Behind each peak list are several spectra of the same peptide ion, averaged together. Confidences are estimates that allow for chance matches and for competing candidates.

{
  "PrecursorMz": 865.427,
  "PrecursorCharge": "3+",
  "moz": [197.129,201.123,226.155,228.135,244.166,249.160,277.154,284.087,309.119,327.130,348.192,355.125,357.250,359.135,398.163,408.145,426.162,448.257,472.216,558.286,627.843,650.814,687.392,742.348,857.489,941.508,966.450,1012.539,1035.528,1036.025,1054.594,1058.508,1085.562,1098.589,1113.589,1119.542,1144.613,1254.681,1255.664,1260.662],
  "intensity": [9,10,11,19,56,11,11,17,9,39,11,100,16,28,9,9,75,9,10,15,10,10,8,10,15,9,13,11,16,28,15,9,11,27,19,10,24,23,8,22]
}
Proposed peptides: {"Q[Gln->pyro-Glu]N[Deamidated]GAAVNAEDVDSLKPGDEIMVLPK": "90%"}
PTMs: cyclisation to pyroglutamate on Q1 and deamidation on N2
Molecular formula: C111H180N28O41S
Share of listed intensity explained: 52%
Bonds covered: 7 of 24
Peak labels: internal SL = 201.123; y2-H2O = 226.155; y2 = 244.166; b3 = 284.087; a4 = 327.130; b4 = 355.125; y3 = 357.250; a5 = 398.163; b5 = 426.162; y19²⁺ = 1035.528; y19²⁺ M+1 = 1036.025; y10 = 1098.589

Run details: Biological source: Escherichia coli. Fragmentation by HCD.